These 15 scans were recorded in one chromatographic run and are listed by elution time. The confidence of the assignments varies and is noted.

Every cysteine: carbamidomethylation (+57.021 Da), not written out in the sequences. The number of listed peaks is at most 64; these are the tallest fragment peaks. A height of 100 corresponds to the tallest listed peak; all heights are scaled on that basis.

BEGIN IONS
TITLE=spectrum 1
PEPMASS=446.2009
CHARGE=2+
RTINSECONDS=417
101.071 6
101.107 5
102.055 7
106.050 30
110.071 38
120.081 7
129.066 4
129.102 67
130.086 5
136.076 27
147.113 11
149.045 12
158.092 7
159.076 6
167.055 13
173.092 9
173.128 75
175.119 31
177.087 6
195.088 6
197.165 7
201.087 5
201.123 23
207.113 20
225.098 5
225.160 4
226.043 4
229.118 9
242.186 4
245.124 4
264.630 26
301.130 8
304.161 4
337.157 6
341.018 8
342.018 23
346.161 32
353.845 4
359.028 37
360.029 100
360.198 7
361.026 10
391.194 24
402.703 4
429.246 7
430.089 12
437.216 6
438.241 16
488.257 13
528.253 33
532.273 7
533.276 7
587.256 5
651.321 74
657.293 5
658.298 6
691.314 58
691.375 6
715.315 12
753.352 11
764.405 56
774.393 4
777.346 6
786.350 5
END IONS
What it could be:
1. SFSHQAGAS (70%)
Peak labels:
| m/z | ion |
|---|---|
| 101.071 | Imm-Q |
| 106.050 | y1 |
| 110.071 | Imm-H |
| 120.081 | Imm-F |
| 159.076 | y2-H2O |
| 177.087 | y2 |
| 207.113 | a2 |
| 587.256 | b5 |
| 657.293 | y7 |
| 658.298 | b6 |
| 715.315 | b7 |
| 786.350 | b8 |

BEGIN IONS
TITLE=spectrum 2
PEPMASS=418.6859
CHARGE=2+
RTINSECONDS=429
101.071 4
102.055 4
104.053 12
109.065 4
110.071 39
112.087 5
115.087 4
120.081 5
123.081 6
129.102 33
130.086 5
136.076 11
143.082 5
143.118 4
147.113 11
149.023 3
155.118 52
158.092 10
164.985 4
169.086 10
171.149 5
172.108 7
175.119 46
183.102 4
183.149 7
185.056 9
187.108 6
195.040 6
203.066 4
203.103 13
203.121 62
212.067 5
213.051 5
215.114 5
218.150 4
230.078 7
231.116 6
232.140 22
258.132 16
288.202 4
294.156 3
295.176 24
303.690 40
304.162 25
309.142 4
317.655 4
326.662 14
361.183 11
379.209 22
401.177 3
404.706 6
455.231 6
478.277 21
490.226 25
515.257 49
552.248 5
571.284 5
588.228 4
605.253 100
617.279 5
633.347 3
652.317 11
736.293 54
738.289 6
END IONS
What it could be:
1. VMDEEGR at M+1 (99%)
Formula: C32H54N10O14S
Bond coverage: 6 of 6
Peak labels:
| m/z | ion |
|---|---|
| 102.055 | Imm-E |
| 104.053 | Imm-M |
| 112.087 | Imm-R-NH3 |
| 158.092 | y1-NH3 |
| 175.119 | y1 |
| 203.121 | a2 |
| 215.114 | y2-NH3 |
| 231.116 | b2 |
| 232.140 | y2 |
| 361.183 | y3 |
| 490.226 | y4 |
| 588.228 | y5-NH3 |
| 605.253 | y5 |
| 736.293 | y6 |

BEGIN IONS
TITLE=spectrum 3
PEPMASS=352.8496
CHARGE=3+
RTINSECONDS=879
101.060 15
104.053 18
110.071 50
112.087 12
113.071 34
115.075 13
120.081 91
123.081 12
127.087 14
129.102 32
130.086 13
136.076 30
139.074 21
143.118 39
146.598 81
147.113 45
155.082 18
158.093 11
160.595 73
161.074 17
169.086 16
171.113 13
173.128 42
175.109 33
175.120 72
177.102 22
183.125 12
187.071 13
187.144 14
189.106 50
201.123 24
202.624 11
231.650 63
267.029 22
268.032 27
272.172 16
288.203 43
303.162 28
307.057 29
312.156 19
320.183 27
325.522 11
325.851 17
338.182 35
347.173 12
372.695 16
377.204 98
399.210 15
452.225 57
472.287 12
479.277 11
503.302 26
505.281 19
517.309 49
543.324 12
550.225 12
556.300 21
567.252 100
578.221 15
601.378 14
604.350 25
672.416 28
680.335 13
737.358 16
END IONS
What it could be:
1. [+26.0157]-RHGLDNYR (90%)
Bond coverage: 7 of 7
Protein's organism: Gallus gallus
Peak labels:
| m/z | ion |
|---|---|
| 110.071 | Imm-H |
| 112.087 | Imm-R-NH3 |
| 136.076 | Imm-Y |
| 158.093 | y1-NH3 |
| 160.595 | b2++ |
| 175.120 | y1 |
| 183.125 | b1 |
| 189.106 | b3++ |
| 303.162 | b5++ |
| 320.183 | b2 |
| 338.182 | y2 |
| 347.173 | precursor-NH3+++ |
| 377.204 | b3 |
| 452.225 | y3 |
| 550.225 | y4-NH3 |
| 567.252 | y4 |
| 680.335 | y5 |
| 737.358 | y6 |

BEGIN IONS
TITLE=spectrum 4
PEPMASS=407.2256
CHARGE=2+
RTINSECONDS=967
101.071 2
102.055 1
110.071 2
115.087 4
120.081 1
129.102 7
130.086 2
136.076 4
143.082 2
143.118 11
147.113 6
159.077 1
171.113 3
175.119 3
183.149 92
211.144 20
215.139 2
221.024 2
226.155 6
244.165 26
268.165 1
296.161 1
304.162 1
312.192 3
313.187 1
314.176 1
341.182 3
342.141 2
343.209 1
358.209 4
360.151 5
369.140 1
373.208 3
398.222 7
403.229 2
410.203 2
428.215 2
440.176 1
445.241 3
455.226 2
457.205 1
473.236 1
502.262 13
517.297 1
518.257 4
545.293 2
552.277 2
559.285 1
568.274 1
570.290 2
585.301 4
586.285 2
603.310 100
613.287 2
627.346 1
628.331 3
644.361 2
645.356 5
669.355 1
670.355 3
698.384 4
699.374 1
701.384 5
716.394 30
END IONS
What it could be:
1. PITGSNPK (99%)
Formula: C35H60N10O12
Bond coverage: 7 of 7
Protein's organism: Streptomyces albidoflavus
Peptide ends: one end was not made by the enzyme
Peak labels:
| m/z | ion |
|---|---|
| 129.102 | y1-H2O |
| 130.086 | y1-NH3 |
| 147.113 | y1 |
| 159.077 | internal TG |
| 183.149 | a2 |
| 211.144 | b2 |
| 215.139 | internal IT |
| 226.155 | y2-H2O |
| 244.165 | y2 |
| 312.192 | b3 |
| 341.182 | y3-NH3 |
| 358.209 | y3 |
| 360.151 | internal TGSN |
| 398.222 | precursor-H2O++ |
| 428.215 | y4-NH3 |
| 445.241 | y4 |
| 502.262 | y5 |
| 552.277 | b6-H2O |
| 570.290 | b6 |
| 585.301 | y6-H2O |
| 586.285 | y6-NH3 |
| 603.310 | y6 |
| 698.384 | y7-H2O |
| 699.374 | y7-NH3 |
| 716.394 | y7 |

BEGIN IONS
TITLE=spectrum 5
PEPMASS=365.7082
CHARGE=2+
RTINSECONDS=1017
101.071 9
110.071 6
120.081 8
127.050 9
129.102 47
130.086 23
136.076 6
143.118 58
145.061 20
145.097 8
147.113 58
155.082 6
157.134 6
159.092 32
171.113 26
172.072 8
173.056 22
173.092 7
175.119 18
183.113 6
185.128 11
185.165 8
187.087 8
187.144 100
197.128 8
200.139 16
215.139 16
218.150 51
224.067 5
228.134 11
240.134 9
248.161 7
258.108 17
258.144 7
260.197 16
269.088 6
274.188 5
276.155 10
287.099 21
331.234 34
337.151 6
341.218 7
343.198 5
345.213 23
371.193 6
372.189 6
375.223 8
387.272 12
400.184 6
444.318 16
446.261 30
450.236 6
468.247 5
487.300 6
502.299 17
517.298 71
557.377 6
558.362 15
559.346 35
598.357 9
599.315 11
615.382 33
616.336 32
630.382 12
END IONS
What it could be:
1. N[+0.9840]GNILAK (99%)
Formula: C31H55N9O11
Bond coverage: 6 of 6
Peak labels:
| m/z | ion |
|---|---|
| 129.102 | y1-H2O |
| 130.086 | y1-NH3 |
| 145.061 | a2 |
| 147.113 | y1 |
| 173.056 | b2 |
| 200.139 | y2-H2O |
| 218.150 | y2 |
| 269.088 | b3-H2O |
| 287.099 | b3 |
| 331.234 | y3 |
| 341.218 | internal NIL |
| 372.189 | a4 |
| 400.184 | b4 |
| 444.318 | y4 |
| 558.362 | y5 |
| 598.357 | y6-NH3 |
| 615.382 | y6 |

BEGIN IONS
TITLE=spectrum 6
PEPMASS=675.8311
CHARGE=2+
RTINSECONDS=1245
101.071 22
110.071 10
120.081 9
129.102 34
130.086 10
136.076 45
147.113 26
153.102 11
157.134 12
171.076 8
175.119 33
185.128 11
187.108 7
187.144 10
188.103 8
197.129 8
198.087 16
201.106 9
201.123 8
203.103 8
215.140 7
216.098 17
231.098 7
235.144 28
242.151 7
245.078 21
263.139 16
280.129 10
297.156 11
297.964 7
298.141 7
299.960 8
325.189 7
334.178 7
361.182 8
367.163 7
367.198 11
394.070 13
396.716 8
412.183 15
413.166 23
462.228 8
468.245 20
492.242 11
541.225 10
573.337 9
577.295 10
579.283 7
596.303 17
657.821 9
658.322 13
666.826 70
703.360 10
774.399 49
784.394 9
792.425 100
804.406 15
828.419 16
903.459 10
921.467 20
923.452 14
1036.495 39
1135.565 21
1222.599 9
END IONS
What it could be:
1. QSVDQ[+0.9840]PVQTGYK (99%)
Formula: C58H91N15O22
Bond coverage: 9 of 11
Peak labels:
| m/z | ion |
|---|---|
| 101.071 | a1 |
| 129.102 | y1-H2O |
| 130.086 | y1-NH3 |
| 136.076 | Imm-Y |
| 147.113 | y1 |
| 187.108 | internal SV |
| 188.103 | a2 |
| 197.129 | internal PV |
| 198.087 | b2-H2O |
| 216.098 | b2 |
| 245.078 | internal DQ[+0.9840] |
| 297.156 | b3-H2O |
| 298.141 | b3-NH3 |
| 325.189 | internal PVQ |
| 367.198 | y3 |
| 396.716 | y7++ |
| 412.183 | b4-H2O |
| 413.166 | b4-NH3 |
| 468.245 | y4 |
| 541.225 | b5-H2O |
| 579.283 | y5-NH3 |
| 596.303 | y5 |
| 666.826 | precursor-H2O++ |
| 792.425 | y7 |
| 903.459 | y8-H2O |
| 921.467 | y8 |
| 1036.495 | y9 |
| 1135.565 | y10 |
| 1222.599 | y11 |

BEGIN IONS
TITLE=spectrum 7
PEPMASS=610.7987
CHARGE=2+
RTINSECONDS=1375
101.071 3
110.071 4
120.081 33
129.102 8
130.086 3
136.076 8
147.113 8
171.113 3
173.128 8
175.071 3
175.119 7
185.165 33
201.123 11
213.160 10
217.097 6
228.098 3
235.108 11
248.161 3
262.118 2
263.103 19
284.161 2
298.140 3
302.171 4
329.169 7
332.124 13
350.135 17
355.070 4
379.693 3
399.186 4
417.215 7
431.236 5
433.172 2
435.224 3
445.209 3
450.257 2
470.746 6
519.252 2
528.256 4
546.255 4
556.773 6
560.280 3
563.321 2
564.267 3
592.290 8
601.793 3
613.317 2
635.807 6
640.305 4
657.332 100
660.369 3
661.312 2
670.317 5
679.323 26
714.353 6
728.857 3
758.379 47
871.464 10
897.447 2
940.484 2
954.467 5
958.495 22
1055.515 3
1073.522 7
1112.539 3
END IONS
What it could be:
1. FN[+0.9840]SLTPEQQR (99%)
Formula: C52H81N15O19
Bond coverage: 8 of 9
Peak labels:
| m/z | ion |
|---|---|
| 101.071 | Imm-Q |
| 120.081 | Imm-F |
| 173.128 | internal SL-CO |
| 175.119 | y1 |
| 201.123 | internal SL |
| 235.108 | a2 |
| 263.103 | b2 |
| 284.161 | internal SLT-H2O |
| 302.171 | internal SLT |
| 329.169 | y5++ |
| 332.124 | b3-H2O |
| 350.135 | b3 |
| 379.693 | y6++ |
| 431.236 | y3 |
| 445.209 | b4-H2O |
| 470.746 | y8-H2O++ |
| 528.256 | y9-H2O++ |
| 546.255 | b5-H2O |
| 560.280 | y4 |
| 564.267 | b5 |
| 601.793 | precursor-H2O++ |
| 640.305 | y5-NH3 |
| 657.332 | y5 |
| 758.379 | y6 |
| 871.464 | y7 |
| 940.484 | y8-H2O |
| 958.495 | y8 |
| 1055.515 | y9-H2O |
| 1073.522 | y9 |

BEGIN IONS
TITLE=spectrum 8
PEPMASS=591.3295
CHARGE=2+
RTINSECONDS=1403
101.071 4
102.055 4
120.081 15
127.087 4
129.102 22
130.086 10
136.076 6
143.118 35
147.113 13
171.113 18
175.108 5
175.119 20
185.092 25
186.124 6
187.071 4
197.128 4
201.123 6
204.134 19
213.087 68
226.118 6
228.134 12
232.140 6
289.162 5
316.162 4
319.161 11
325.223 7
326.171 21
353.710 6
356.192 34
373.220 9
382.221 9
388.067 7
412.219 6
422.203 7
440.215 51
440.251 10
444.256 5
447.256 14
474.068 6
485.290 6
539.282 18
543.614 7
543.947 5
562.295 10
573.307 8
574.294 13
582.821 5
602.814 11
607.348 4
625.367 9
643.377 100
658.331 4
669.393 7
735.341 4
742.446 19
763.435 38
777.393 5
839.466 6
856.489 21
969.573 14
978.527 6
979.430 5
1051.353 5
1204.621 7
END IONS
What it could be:
1. [+26.0157]-ADLNVPVKDGK (85%)
Bond coverage: 8 of 10
Peak labels:
| m/z | ion |
|---|---|
| 129.102 | y1-H2O |
| 130.086 | y1-NH3 |
| 147.113 | y1 |
| 185.092 | a2 |
| 186.124 | y2-H2O |
| 197.128 | internal VP |
| 204.134 | y2 |
| 213.087 | b2 |
| 228.134 | internal LN |
| 319.161 | y3 |
| 325.223 | internal PVK |
| 326.171 | b3 |
| 412.219 | a4 |
| 422.203 | b4-H2O |
| 440.215 | b4 |
| 440.251 | internal PVKD |
| 447.256 | y4 |
| 485.290 | y9++ |
| 539.282 | b5 |
| 582.821 | precursor-NH3++ |
| 625.367 | y6-H2O |
| 643.377 | y6 |
| 742.446 | y7 |
| 839.466 | y8-NH3 |
| 856.489 | y8 |
| 969.573 | y9 |
| 978.527 | b9 |

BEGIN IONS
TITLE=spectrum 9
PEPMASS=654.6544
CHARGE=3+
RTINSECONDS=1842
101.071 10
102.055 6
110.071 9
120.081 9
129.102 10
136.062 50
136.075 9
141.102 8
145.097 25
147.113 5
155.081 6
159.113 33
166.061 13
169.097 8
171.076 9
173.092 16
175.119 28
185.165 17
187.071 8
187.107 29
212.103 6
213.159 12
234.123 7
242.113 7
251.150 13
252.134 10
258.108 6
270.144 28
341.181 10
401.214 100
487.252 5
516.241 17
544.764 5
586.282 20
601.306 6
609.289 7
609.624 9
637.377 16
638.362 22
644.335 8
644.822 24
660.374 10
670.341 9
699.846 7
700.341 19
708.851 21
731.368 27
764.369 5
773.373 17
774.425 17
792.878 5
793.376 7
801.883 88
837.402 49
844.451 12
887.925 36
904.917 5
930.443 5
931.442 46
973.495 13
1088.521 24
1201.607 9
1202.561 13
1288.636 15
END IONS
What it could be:
1. VSTAGEQSLDELSKDPER at M+1 (99%)
Formula: C80H133N23O34
Bond coverage: 16 of 17
Protein's organism: Streptomyces albidoflavus
Peak labels:
| m/z | ion |
|---|---|
| 101.071 | Imm-Q |
| 102.055 | Imm-E |
| 145.097 | internal TA-CO |
| 155.081 | internal TA-H2O |
| 159.113 | a2 |
| 169.097 | b2-H2O |
| 173.092 | internal TA |
| 175.119 | y1 |
| 187.071 | internal GE |
| 187.107 | b2 |
| 258.108 | internal EQ |
| 270.144 | b3-H2O |
| 341.181 | b4-H2O |
| 401.214 | y3 |
| 487.252 | y8++ |
| 516.241 | y4 |
| 544.764 | y9++ |
| 601.306 | y10++ |
| 644.335 | y5 |
| 644.822 | y11++ |
| 699.846 | y12-H2O++ |
| 700.341 | y12-NH3++ |
| 708.851 | y12++ |
| 731.368 | y6 |
| 764.369 | y13-H2O++ |
| 773.373 | y13++ |
| 792.878 | y14-H2O++ |
| 793.376 | y14-NH3++ |
| 801.883 | y14++ |
| 837.402 | y15++ |
| 844.451 | y7 |
| 887.925 | y16++ |
| 931.442 | y17++ |
| 973.495 | y8 |
| 1088.521 | y9 |
| 1201.607 | y10 |
| 1288.636 | y11 |

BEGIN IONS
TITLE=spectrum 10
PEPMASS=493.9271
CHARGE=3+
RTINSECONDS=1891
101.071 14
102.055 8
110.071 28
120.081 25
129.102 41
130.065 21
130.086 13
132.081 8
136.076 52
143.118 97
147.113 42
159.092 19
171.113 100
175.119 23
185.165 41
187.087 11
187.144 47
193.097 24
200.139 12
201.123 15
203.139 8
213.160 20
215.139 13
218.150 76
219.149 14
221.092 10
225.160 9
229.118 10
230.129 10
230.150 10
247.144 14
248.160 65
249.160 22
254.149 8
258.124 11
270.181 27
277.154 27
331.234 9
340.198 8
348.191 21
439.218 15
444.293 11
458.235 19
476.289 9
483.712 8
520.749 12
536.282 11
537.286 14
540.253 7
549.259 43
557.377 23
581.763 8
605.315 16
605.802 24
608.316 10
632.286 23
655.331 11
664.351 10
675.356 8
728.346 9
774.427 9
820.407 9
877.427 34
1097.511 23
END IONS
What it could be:
1. VAVLGYGSQGHAHAL (98%)
Formula: C66H102N20O19
Bond coverage: 9 of 14
Peptide ends: one end was not made by the enzyme
Peak labels:
| m/z | ion |
|---|---|
| 101.071 | Imm-Q |
| 110.071 | Imm-H |
| 136.076 | Imm-Y |
| 143.118 | a2 |
| 171.113 | b2 |
| 203.139 | y2 |
| 270.181 | b3 |
| 340.198 | y3 |
| 439.218 | y9++ |
| 520.749 | y10++ |
| 540.253 | y11-H2O++ |
| 549.259 | y11++ |
| 605.315 | y6 |
| 605.802 | y12++ |
| 655.331 | y13++ |
| 820.407 | y8 |
| 877.427 | y9 |
| 1097.511 | y11 |

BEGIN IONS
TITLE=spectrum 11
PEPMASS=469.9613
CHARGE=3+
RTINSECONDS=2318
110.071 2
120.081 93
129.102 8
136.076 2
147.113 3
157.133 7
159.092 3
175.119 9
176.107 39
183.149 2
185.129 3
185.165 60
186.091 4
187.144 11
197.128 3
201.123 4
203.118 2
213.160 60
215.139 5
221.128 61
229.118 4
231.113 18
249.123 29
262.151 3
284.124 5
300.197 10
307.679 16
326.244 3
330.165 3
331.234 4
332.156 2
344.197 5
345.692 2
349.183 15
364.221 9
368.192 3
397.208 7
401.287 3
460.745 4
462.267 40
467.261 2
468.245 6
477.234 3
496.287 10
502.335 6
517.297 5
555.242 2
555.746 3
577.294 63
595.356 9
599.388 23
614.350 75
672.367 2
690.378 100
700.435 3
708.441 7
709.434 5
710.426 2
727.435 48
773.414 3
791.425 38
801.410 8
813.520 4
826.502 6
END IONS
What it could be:
1. KPGNVVLTPTILR (90%)
Formula: C64H114N18O17
Bond coverage: 7 of 12
Peptide ends: one end was not made by the enzyme
Peak labels:
| m/z | ion |
|---|---|
| 175.119 | y1 |
| 300.197 | y5++ |
| 401.287 | y3 |
| 496.287 | b5 |
| 502.335 | y4 |
| 595.356 | b6 |
| 599.388 | y5 |
| 700.435 | y6 |
| 708.441 | b7 |
| 813.520 | y7 |

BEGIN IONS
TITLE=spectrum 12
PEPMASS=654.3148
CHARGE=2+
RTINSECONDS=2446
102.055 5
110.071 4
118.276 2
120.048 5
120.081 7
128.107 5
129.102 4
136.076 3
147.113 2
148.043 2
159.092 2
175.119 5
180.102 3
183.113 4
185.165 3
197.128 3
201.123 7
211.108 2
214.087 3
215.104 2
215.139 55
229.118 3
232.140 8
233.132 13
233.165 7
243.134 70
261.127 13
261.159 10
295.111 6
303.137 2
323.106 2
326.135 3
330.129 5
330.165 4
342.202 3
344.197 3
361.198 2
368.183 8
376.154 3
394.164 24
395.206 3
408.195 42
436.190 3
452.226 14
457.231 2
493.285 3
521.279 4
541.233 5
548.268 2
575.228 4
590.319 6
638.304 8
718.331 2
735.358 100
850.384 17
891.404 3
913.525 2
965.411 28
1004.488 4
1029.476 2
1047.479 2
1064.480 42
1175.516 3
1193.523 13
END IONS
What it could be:
1. IEVDDPWGYGR at M+1 (90%)
Formula: C59H83N15O19
Bond coverage: 10 of 10
Protein's organism: Streptomyces albidoflavus
Peak labels:
| m/z | ion |
|---|---|
| 102.055 | Imm-E |
| 136.076 | Imm-Y |
| 159.092 | Imm-W |
| 175.119 | y1 |
| 201.123 | internal EV-CO |
| 211.108 | internal EV-H2O |
| 215.104 | internal VD |
| 215.139 | a2 |
| 229.118 | internal EV |
| 232.140 | y2 |
| 243.134 | b2 |
| 330.129 | internal VDD |
| 342.202 | b3 |
| 368.183 | y6++ |
| 395.206 | y3 |
| 452.226 | y4 |
| 457.231 | b4 |
| 638.304 | y5 |
| 718.331 | y6-NH3 |
| 735.358 | y6 |
| 850.384 | y7 |
| 965.411 | y8 |
| 1064.480 | y9 |
| 1175.516 | y10-H2O |
| 1193.523 | y10 |

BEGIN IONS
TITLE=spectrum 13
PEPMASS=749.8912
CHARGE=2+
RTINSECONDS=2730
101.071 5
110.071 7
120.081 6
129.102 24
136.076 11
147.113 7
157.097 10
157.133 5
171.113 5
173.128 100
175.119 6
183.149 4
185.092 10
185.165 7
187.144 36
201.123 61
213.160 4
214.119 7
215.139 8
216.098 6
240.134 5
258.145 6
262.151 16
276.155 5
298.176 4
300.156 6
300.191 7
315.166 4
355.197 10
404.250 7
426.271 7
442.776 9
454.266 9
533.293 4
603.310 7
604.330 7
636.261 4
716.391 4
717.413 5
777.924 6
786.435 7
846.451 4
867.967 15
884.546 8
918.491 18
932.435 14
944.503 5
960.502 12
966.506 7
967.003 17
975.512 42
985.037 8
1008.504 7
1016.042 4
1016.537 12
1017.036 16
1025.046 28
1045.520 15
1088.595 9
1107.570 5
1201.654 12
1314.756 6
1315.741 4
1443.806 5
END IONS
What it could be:
1. SPLGVIGSFTYTEK (90%)
Formula: C69H107N15O22
Bond coverage: 7 of 13
Peptide ends: one end was not made by the enzyme
Peak labels:
| m/z | ion |
|---|---|
| 120.081 | Imm-F |
| 129.102 | y1-H2O |
| 136.076 | Imm-Y |
| 147.113 | y1 |
| 157.097 | a2 |
| 185.092 | b2 |
| 258.145 | y2-H2O |
| 276.155 | y2 |
| 298.176 | b3 |
| 355.197 | b4 |
| 426.271 | a5 |
| 454.266 | b5 |
| 932.435 | y8 |
| 1045.520 | y9 |

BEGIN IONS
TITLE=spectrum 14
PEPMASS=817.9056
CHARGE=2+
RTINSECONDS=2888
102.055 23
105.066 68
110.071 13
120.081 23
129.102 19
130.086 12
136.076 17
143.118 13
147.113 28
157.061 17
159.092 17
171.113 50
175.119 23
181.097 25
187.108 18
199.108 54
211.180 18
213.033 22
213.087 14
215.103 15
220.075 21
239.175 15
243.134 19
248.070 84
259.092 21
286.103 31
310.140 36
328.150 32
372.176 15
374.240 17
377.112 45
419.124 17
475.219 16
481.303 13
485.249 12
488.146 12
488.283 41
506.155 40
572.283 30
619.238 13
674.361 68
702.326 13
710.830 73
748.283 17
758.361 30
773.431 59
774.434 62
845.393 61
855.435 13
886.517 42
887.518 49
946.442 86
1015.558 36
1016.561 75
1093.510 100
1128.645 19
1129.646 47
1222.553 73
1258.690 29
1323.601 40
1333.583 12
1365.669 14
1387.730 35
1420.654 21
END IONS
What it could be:
1. SCEELEIVWNNIK at M+1 (90%)
Formula: C71H112N18O24S
Bond coverage: 10 of 12
Peak labels:
| m/z | ion |
|---|---|
| 102.055 | Imm-E |
| 129.102 | y1-H2O |
| 130.086 | y1-NH3 |
| 147.113 | y1 |
| 159.092 | Imm-W |
| 220.075 | a2 |
| 248.070 | b2 |
| 372.176 | internal EEL |
| 374.240 | y3 |
| 377.112 | b3 |
| 419.124 | internal CEE |
| 488.146 | b4-H2O |
| 488.283 | y4 |
| 506.155 | b4 |
| 619.238 | b5 |
| 674.361 | y5 |
| 748.283 | b6 |
| 773.431 | y6 |
| 774.434 | y6 M+1 |
| 886.517 | y7 |
| 887.518 | y7 M+1 |
| 1015.558 | y8 |
| 1016.561 | y8 M+1 |
| 1128.645 | y9 |
| 1129.646 | y9 M+1 |

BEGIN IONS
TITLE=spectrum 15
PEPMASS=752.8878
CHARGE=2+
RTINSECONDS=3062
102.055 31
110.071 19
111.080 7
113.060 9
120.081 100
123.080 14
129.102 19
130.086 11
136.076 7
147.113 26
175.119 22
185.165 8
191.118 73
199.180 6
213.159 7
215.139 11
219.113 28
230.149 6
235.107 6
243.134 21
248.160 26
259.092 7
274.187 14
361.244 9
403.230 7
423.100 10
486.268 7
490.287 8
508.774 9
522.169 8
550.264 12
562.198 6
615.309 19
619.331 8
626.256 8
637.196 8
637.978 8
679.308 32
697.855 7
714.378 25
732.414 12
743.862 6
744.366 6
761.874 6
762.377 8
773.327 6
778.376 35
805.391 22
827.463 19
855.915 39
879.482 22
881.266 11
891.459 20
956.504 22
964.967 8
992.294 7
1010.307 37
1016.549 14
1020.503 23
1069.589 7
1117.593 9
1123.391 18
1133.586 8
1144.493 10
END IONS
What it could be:
1. EELLELVEM[+15.9949]EVR (90%)
Formula: C64H109N15O24S
Bond coverage: 10 of 11
Peptide ends: one end was not made by the enzyme
Peak labels:
| m/z | ion |
|---|---|
| 102.055 | a1 |
| 175.119 | y1 |
| 259.092 | b2 |
| 274.187 | y2 |
| 403.230 | y3 |
| 486.268 | y4-CH4SO |
| 550.264 | y4 |
| 615.309 | y5-CH4SO |
| 679.308 | y5 |
| 714.378 | y6-CH4SO |
| 744.366 | precursor-NH3++ |
| 778.376 | y6 |
| 827.463 | y7-CH4SO |
| 891.459 | y7 |
| 956.504 | y8-CH4SO |
| 1020.503 | y8 |
| 1069.589 | y9-CH4SO |
| 1133.586 | y9 |

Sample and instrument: enzyme=trypsin. MS2 spectra: HCD, acquired on Orbitrap Exploris 480.